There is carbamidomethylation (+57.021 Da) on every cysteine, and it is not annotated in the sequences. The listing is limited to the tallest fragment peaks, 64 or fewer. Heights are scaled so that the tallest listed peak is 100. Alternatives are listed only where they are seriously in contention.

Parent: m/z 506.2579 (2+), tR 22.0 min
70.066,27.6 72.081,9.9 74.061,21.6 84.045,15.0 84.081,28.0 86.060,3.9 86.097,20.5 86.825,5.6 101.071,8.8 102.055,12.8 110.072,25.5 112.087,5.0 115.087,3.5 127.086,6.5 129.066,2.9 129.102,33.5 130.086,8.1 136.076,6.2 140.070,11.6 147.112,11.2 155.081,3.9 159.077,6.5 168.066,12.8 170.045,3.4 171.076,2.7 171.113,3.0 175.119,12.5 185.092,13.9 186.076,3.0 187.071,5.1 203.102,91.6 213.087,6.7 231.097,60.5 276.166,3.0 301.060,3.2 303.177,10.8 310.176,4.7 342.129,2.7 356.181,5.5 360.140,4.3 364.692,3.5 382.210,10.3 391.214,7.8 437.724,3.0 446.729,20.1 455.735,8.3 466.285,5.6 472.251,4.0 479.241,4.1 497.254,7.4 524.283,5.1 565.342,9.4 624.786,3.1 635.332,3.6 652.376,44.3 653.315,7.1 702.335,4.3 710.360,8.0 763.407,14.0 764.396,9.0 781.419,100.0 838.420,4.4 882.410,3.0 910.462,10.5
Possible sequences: {"TEESVRYK": "very high"}
Modifications: none
Chemical formula: C43H70N12O16
Monoisotopic mass: 1010.5033 Da
Error: -2.0 ppm
Explained intensity: 69%
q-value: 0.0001
Protein's organism: Homo sapiens
Order not shown by the fragments: V5-R6
Fragment matches:
70.066,27.6(?) 72.081,9.9(imm. V) 74.061,21.6(a(1)) 84.045,15.0(imm. E-H2O) 84.081,28.0(imm. K-NH3) 86.060,3.9(?) 86.097,20.5(?) 86.825,5.6(?) 101.071,8.8(?) 102.055,12.8(imm. E) 110.072,25.5(?) 112.087,5.0(imm. R-NH3) 115.087,3.5(?) 127.086,6.5(?) 129.066,2.9(?) 129.102,33.5(y(1)-H2O) 130.086,8.1(y(1)-NH3) 136.076,6.2(imm. Y) 140.070,11.6(?) 147.112,11.2(y(1)) 155.081,3.9(?) 159.077,6.5(?) 168.066,12.8(?) 170.045,3.4(?) 171.076,2.7(?) 171.113,3.0(?) 175.119,12.5(?) 185.092,13.9(?) 186.076,3.0(?) 187.071,5.1(?) 203.102,91.6(a(2)) 213.087,6.7(b(2)-H2O) 231.097,60.5(b(2)) 276.166,3.0(?) 301.060,3.2(?) 303.177,10.8(?) 310.176,4.7(y(2)) 342.129,2.7(b(3)-H2O) 356.181,5.5(?) 360.140,4.3(b(3)) 364.692,3.5(?) 382.210,10.3(y(6)-H2O++) 391.214,7.8(y(6)++) 437.724,3.0(?) 446.729,20.1(y(7)-H2O++) 455.735,8.3(y(7)++) 466.285,5.6(?) 472.251,4.0(int ESVR) 479.241,4.1(?) 497.254,7.4(p-H2O++) 524.283,5.1(?) 565.342,9.4(y(4)) 624.786,3.1(?) 635.332,3.6(?) 652.376,44.3(y(5)) 653.315,7.1(?) 702.335,4.3(b(6)) 710.360,8.0(?) 763.407,14.0(y(6)-H2O) 764.396,9.0(y(6)-NH3) 781.419,100.0(y(6)) 838.420,4.4(?) 882.410,3.0(?) 910.462,10.5(y(7))

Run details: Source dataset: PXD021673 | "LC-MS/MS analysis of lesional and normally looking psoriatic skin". Organism of origin: Homo sapiens. Punch biopsies homogenised in liquid nitrogen, SDC lysis with TCEP/chloroacetamide, trypsin digestion, SDB-RPS StageTip cleanup; nano-LC on C18 column (55 min gradient), Q Exactive Plus DDA with HCD, label-free MaxQuant quantification. Conditions of this sample: material: healthy skin; clinical group: healthy volunteer. Digest: trypsin. Fragmentation was carried out by HCD.